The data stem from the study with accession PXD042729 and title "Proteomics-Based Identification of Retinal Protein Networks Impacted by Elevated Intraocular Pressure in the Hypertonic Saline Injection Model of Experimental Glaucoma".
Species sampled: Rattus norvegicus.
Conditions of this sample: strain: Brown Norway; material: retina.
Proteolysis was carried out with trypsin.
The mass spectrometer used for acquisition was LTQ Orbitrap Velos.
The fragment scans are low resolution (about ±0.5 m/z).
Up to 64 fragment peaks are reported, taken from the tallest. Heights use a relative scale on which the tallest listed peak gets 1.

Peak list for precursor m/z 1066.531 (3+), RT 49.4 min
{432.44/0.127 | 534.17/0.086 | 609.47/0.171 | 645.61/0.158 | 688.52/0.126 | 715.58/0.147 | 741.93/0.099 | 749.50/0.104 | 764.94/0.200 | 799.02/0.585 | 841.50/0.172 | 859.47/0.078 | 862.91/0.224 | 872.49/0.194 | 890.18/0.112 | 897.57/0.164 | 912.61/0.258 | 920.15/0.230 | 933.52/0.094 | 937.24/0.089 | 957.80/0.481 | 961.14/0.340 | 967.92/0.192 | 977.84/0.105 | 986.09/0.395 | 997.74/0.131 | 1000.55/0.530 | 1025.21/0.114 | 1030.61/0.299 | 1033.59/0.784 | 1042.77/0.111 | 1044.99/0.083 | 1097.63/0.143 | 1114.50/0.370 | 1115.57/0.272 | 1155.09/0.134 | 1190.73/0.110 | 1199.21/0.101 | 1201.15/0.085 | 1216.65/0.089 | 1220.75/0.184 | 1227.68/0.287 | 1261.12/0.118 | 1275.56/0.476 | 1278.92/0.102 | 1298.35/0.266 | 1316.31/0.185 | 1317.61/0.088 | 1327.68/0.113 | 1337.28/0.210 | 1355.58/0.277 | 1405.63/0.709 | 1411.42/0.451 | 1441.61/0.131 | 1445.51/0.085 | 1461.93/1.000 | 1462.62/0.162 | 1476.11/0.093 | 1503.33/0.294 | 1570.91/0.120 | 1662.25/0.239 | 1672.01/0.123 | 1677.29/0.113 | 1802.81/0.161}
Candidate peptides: {"FITFSKDQGLTEEDIVFLPQPDKC[Carbamidomethyl]IQE": 0.90}
Molecular formula: C144H221N33O47S
Monoisotopic mass: 3196.5638 Da
Intensity explained: 41%
Backbone bonds with an ion: 8 of 26
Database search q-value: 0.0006
Protein: Prostaglandin-H2 D-isomerase (Ptgds, P22057)
Position in protein: 163-189
Taxon: Rattus norvegicus
Neutral mass: 3196.571 Da
Stretches of unproven order: F1-I15, P19-Q20, P21-D22, K23-C24, Q26-E27
Annotated peaks:
862.91	b15 2+
872.49	y7-NH3
912.61	b16 2+
986.09	b17 2+
1000.55	y8-NH3
1033.59	b18-H2O 2+
1042.77	b18 2+
1097.63	y9-NH3
1114.50	y9
1115.57	y9 isotope
1155.09	b20 2+
1220.75	b11-H2O
1227.68	y10
1261.12	b22 2+
1316.31	b23-H2O 2+
1405.63	b24 2+
1461.93	b25 2+